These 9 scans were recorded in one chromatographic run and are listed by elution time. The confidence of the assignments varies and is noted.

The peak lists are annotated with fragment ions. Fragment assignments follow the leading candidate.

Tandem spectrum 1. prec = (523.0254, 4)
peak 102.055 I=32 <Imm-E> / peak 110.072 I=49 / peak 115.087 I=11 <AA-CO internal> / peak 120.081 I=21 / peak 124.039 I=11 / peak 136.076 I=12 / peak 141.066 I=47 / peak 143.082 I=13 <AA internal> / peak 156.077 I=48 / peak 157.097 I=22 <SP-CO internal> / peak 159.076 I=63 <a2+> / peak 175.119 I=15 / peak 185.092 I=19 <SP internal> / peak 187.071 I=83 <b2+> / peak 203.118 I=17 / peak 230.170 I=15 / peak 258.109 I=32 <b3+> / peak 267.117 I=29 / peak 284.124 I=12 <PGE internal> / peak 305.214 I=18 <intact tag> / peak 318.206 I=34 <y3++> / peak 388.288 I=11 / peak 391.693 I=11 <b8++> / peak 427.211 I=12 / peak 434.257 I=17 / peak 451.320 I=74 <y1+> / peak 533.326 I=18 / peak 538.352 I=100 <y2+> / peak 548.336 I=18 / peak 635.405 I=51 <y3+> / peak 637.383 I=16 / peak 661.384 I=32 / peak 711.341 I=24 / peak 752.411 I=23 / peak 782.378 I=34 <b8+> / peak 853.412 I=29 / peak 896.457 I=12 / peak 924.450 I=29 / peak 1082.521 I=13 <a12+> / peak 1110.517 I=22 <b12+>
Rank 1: GEAAAERPGEAAVASSPSK(tmtpro)
Assignment confidence: 0.90
Next best: none
Modifications: a TMTpro tag on K19; Chemical formula: C81[13C]7H146N24[15N]2O32; Calculated monoisotopic mass: 2088.0772 Da

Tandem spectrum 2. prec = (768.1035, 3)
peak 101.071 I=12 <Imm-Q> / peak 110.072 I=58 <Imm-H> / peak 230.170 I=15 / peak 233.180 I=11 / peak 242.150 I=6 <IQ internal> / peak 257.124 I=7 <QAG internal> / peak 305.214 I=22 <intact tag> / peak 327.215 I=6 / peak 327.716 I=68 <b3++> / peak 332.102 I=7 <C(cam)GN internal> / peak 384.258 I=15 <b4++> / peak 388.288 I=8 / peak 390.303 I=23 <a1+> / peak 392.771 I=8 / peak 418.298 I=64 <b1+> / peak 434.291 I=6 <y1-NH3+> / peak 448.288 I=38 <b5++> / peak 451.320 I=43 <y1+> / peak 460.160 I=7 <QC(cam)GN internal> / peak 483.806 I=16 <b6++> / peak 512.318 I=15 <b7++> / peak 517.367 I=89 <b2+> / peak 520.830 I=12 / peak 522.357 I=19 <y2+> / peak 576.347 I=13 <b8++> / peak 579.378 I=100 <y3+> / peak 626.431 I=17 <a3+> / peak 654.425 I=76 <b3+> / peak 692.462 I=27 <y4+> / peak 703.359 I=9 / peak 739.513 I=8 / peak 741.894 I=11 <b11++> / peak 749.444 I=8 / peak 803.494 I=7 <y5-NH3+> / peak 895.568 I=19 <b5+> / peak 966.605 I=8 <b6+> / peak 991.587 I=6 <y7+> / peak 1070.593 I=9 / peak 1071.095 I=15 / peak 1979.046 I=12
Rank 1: (tmtpro)-IVHIQAGQC(cam)GNQIGAK(tmtpro)
Assignment confidence: 0.50
Next best: (tmtpro)-IVHLQAGQC(cam)GNQIGAK(tmtpro) (0.50)
The I/L forms fit the peaks equally well.

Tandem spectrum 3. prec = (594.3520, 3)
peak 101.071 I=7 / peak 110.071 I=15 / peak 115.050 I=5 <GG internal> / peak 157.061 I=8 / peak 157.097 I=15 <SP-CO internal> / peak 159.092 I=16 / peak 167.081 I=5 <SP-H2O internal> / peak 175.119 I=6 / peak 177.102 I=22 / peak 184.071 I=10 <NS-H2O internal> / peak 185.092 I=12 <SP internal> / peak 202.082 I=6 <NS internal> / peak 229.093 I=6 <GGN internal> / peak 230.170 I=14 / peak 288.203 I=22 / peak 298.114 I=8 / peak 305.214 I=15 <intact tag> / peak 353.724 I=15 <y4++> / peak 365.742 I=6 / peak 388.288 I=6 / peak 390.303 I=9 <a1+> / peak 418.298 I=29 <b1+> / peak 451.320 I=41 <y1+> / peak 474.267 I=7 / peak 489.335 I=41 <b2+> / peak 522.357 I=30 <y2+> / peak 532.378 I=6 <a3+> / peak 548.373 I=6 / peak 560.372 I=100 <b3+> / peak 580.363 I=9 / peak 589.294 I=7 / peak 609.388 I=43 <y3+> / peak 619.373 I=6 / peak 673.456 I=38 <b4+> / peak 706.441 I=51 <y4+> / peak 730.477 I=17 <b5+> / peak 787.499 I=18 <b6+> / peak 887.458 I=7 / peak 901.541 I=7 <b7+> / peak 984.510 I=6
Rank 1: (tmtpro)-LAALGGNSSPSAK(tmtpro)
Assignment confidence: 0.99
Next best: none
Modifications: a TMTpro tag on the N-terminus and a TMTpro tag on K13; Chemical formula: C65[13C]14H135N17[15N]4O24; Calculated monoisotopic mass: 1780.0340 Da

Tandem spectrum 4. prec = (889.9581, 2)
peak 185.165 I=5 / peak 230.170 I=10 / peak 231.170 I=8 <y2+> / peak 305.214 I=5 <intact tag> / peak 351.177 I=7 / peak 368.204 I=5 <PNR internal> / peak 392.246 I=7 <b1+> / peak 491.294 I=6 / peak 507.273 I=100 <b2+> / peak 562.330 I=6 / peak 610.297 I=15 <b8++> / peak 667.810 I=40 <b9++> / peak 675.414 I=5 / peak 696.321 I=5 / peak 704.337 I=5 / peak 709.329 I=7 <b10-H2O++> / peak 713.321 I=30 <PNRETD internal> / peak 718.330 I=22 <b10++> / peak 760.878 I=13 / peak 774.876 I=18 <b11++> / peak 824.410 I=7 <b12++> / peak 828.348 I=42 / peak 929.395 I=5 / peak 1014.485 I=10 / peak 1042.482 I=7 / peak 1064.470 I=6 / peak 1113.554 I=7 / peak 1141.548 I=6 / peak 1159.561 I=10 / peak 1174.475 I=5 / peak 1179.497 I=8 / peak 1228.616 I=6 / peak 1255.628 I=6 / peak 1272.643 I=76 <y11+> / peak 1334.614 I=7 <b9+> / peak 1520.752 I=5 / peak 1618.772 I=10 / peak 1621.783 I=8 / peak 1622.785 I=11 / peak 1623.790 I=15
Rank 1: (tmtpro)-SDPNRETDDTLVL
Assignment confidence: 0.99
Next best: none
Modifications: a TMTpro tag on the N-terminus; Chemical formula: C68[13C]7H124N18[15N]2O29; Calculated monoisotopic mass: 1777.9019 Da

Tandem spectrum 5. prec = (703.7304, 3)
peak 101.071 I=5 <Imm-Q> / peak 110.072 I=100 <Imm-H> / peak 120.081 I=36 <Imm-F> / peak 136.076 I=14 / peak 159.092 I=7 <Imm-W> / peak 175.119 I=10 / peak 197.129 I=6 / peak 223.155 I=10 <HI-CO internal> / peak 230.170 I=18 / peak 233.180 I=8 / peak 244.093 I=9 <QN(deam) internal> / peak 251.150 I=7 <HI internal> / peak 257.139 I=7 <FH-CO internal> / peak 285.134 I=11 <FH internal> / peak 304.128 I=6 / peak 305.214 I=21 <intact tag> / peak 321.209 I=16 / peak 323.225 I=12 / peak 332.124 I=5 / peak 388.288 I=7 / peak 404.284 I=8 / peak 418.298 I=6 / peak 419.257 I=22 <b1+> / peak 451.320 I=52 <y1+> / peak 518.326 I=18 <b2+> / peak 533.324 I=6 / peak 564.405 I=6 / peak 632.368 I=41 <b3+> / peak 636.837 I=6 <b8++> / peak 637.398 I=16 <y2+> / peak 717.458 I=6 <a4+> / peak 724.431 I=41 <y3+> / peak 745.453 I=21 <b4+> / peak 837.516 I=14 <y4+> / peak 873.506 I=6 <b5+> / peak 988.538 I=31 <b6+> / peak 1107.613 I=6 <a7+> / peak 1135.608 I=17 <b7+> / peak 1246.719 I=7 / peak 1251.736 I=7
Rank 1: (tmtpro)-NVNIQN(deam)FHISWK(tmtpro)
Assignment confidence: 0.98
Next best: none
Modifications: a TMTpro tag on the N-terminus, deamidation on N6 and a TMTpro tag on K12; Chemical formula: C85[13C]14H151N21[15N]4O25; Calculated monoisotopic mass: 2108.1664 Da

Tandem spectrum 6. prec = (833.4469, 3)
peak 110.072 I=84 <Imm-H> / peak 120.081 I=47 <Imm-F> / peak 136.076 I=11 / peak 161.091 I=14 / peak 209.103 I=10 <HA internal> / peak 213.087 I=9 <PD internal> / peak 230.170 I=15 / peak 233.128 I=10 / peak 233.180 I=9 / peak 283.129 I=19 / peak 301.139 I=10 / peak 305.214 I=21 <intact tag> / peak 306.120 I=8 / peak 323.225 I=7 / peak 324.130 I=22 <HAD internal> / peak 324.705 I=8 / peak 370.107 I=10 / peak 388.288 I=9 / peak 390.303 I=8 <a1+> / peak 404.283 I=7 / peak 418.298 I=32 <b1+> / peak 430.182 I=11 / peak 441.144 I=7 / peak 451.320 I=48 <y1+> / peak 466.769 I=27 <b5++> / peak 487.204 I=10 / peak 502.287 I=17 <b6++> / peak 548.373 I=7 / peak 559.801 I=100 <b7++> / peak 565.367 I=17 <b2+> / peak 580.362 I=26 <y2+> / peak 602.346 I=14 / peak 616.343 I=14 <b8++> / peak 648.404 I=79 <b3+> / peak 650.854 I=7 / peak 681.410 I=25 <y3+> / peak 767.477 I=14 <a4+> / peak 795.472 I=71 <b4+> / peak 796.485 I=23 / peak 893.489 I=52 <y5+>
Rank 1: (tmtpro)-LFT(-h2o)FHADIC(cam)TLPDTEK(tmtpro)
Assignment confidence: 0.90
Next best: none
Modifications: a TMTpro tag on the N-terminus, dehydration on T3, carbamidomethylation on C9 and a TMTpro tag on K16; Chemical formula: C102[13C]14H178N22[15N]4O32S; Calculated monoisotopic mass: 2497.3172 Da

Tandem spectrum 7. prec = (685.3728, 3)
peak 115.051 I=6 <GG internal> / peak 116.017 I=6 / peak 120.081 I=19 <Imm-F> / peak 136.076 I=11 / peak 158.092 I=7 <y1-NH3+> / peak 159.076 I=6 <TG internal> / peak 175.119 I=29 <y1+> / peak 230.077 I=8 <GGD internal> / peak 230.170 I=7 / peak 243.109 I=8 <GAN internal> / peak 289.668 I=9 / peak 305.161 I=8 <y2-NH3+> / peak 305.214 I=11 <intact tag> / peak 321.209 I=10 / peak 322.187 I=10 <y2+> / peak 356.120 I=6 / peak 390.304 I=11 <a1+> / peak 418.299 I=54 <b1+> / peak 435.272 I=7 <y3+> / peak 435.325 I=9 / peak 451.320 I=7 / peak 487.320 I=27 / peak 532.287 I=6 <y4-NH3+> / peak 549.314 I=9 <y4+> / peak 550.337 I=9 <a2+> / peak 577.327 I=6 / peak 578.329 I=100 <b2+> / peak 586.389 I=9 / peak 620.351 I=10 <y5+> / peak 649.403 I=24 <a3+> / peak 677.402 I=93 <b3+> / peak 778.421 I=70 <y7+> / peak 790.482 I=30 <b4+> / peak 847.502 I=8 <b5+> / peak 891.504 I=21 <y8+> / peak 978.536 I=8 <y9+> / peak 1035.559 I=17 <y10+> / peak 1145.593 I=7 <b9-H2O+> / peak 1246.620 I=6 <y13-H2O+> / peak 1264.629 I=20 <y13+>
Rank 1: (tmtpro)-LC(cam)VIGGDGSLTGANLFR
Assignment confidence: 0.50
Next best: (tmtpro)-LC(cam)VIGGDGSLTGANIFR (0.50)
The I/L forms fit the peaks equally well.

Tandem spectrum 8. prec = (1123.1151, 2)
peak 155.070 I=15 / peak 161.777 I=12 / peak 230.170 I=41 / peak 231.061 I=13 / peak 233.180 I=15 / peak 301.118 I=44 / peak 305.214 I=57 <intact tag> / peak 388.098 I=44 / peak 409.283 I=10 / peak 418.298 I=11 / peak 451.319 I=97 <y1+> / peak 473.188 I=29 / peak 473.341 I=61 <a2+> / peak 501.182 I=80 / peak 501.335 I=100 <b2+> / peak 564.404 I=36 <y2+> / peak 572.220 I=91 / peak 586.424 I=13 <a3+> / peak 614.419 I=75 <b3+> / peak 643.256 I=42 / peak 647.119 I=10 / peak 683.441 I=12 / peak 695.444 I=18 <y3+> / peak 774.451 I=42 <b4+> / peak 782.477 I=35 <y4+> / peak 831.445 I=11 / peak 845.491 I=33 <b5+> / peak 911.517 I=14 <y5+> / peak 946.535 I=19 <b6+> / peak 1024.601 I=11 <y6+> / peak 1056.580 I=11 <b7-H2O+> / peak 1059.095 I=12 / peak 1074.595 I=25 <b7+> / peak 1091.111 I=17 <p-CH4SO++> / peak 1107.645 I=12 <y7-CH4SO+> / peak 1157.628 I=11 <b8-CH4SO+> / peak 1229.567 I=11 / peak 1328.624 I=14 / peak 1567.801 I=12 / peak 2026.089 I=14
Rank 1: (tmtpro)-PVIC(cam)ATQM(ox)LESMIK(tmtpro)
Assignment confidence: 0.99
Next best: none
Modifications: a TMTpro tag on the N-terminus, carbamidomethylation on C4, oxidation on M8 and a TMTpro tag on K14; Chemical formula: C85[13C]14H171N19[15N]4O28S3; Calculated monoisotopic mass: 2244.2177 Da

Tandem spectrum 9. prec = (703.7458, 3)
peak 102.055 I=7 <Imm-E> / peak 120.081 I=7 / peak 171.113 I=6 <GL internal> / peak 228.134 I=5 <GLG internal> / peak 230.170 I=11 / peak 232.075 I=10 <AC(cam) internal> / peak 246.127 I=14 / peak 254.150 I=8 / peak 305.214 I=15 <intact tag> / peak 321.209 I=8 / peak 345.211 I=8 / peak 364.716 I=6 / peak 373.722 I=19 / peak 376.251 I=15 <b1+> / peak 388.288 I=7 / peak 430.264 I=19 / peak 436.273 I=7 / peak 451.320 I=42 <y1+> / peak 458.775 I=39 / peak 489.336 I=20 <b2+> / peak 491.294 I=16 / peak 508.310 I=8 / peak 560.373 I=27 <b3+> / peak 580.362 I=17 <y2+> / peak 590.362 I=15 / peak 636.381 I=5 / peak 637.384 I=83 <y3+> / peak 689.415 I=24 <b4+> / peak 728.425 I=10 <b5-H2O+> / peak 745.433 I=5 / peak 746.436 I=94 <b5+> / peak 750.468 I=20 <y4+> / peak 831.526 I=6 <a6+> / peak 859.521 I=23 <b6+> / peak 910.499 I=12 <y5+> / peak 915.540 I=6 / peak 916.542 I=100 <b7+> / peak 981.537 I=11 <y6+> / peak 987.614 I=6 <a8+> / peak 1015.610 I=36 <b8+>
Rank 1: (tmtpro)-ALAEGLGVIAC(cam)IGEK(tmtpro)
Assignment confidence: 0.99
Next best: none
Modifications: a TMTpro tag on the N-terminus, carbamidomethylation on C11 and a TMTpro tag on K15; Chemical formula: C81[13C]14H163N19[15N]4O27S; Calculated monoisotopic mass: 2108.2161 Da

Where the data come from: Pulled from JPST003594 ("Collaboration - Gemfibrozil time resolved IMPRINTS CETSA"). The sample analysed here came from Homo sapiens. Sample conditions: strain: PC3; fraction: 17. The digesting enzyme was trypsin. The measurements used Q Exactive as the mass spectrometer and HCD for fragmentation.